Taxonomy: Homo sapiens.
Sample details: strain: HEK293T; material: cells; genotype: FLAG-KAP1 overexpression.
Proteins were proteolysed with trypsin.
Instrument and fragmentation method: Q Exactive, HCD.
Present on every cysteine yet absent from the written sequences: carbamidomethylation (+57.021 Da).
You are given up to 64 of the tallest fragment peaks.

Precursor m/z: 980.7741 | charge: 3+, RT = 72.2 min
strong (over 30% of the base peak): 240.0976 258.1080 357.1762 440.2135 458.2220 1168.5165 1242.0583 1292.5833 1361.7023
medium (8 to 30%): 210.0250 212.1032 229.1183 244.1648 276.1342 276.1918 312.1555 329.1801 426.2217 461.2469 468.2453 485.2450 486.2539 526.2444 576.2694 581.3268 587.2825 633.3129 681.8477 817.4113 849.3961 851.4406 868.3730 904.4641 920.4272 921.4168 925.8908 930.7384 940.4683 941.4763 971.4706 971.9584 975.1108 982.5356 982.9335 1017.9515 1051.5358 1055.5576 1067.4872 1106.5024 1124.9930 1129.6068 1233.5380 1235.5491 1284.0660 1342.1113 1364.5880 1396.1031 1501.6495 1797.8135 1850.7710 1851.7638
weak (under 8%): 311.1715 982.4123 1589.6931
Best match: [Acetyl]-SQVTFSDVAIDFSHEEWACLDSAQR 99%
PTMs: acetylation on the N-terminus
Molecular formula: C127H186N34O45S
Calculated monoisotopic mass: 2939.3032 Da
Matched intensity: 64%
Protein's organism: Homo sapiens
Order not fixed by the main ion series: S1-Q2, A9-I10, F12-S13, C19-L20, A23-R25
Assignments: b2-H2O (240.0976), y22++ (1292.5833), b2 (258.1080), y21++ (1242.0583), y20++ (1168.5165), b3 (357.1762), b4-H2O (440.2135), b4 (458.2220), y17++ (1017.9515), y4 (461.2469), b5-H2O (587.2825), y8 (920.4272), a3 (329.1801), y23++ (1342.1113), y19++ (1124.9930), y7 (849.3961), y18++ (1067.4872), y9 (1106.5024), internal ID (229.1183), b22++ (1284.0660), y15 iso1 (1851.7638), y15++ (925.8908), y5 (576.2694), parent-NH3+++ (975.1108), y10 (1235.5491), y11 (1364.5880), y14++ (868.3730), y21-NH3++ (1233.5380), y12 (1501.6495), y15 (1850.7710)